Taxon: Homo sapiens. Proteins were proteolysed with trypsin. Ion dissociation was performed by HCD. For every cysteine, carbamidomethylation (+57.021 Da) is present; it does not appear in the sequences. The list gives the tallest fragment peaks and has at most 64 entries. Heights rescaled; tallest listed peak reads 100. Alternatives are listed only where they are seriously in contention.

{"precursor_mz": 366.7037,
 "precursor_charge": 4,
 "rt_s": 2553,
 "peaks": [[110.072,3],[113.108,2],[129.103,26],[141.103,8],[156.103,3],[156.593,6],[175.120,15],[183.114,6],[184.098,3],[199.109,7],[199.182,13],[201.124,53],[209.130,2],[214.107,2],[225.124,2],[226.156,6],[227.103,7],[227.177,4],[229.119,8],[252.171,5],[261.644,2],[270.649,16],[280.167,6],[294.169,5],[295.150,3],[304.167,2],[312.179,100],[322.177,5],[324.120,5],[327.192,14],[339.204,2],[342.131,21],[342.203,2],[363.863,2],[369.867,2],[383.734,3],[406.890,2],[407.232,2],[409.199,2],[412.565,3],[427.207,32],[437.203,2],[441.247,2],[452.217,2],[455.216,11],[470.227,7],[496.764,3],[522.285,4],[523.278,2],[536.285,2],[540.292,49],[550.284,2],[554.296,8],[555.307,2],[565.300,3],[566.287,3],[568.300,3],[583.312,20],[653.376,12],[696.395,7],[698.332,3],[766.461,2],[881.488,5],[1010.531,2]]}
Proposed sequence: DLKPEN[Deamidated]LILDHR
Certainty: 99%
Monoisotopic mass: 1462.7780 Da
Precursor mass error: +5.3 ppm
Explained intensity: 83%
Bonds covered: 10 of 11
Protein: cGMP-dependent protein kinase 1 (PRKG1, Q13976)
Order taken from the database: D1-L2
Peak identities: y1 (175.120), y2 (312.179), y2++ (156.593), y3 (427.207), y3++ (214.107), y4 (540.292), y4++ (270.649), y5 (653.376), y5++ (327.192), y6 (766.461), y6++ (383.734), y7 (881.488), y7++ (441.247), y8 (1010.531), y9++ (554.296), y9+++ (369.867), y10+++ (412.565), b2 (229.119), b5 (583.312), b6 (698.332), y2-H2O (294.169), y2-NH3 (295.150), y3-H2O (409.199), y4-H2O (522.285), y4-H2O++ (261.644), y8-H2O++ (496.764), b3-H2O (339.204), b5-H2O (565.300), b5-NH3 (566.287), b10-NH3++ (568.300), a2 (201.124), internal-PE-CO (199.109), internal-LI-CO (199.182), internal-KP (226.156), internal-PE (227.103), internal-LI (227.177), internal-PEN[Deamidated]-H2O (324.120), internal-PEN[Deamidated] (342.131), internal-N[Deamidated]LI (342.203), internal-PEN[Deamidated]L (455.216), internal-KPEN[Deamidated] (470.227), imm. H (110.072)